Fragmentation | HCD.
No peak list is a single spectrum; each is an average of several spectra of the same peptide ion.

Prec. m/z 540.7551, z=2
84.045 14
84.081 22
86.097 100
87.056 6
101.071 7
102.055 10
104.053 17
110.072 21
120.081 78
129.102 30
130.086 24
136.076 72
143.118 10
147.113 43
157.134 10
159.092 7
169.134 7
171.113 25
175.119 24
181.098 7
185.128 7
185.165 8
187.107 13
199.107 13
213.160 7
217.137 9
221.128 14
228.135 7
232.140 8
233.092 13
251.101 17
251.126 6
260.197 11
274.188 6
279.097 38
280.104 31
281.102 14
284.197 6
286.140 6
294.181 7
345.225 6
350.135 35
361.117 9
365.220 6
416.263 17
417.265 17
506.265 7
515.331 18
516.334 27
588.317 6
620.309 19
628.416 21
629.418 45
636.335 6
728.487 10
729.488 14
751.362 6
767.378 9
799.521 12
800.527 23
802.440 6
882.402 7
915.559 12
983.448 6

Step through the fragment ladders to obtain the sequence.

Precursor at m/z 540.7551 and 2+, hence neutral mass 1079.496 Da.

y series, C-terminal end first, starting from the mass of water plus a proton (19.018):
y1 147.113: +128.095 = K
y2 294.181: +147.068 = F
y3 365.220: +71.039 = A
y ion 636.335: +271.115 = perhaps D + R (order unknown)
y ion 751.362: +115.027 = D
y ion 882.402: +131.040 = M
y ion 983.448: +101.046 = T
Between the last y ion and the whole peptide (MH+): 97.05 = P

These steps get as far as PTMD<271.115>AFK, leaving the gaps open.

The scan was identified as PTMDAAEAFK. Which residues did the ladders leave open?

AAE weighs 271.117, for the gap of 271.115.
Calculated mass 1079.496 Da; observed 1079.496 Da.

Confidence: very strong, 99%
Fragment assignments: {"immonium F": 120.081, "y1": 147.113, "y1-H2O": 129.102, "a2": 171.113, "y1-NH3": 130.086, "immonium K-NH3": 84.081, "immonium M": 104.053, "immonium E-H2O": 84.045, "b2": 199.107, "immonium E": 102.055, "b2-H2O": 181.098, "y8": 882.402, "y2": 294.181, "y7": 751.362, "y6": 636.335, "y3": 365.220, "y9": 983.448}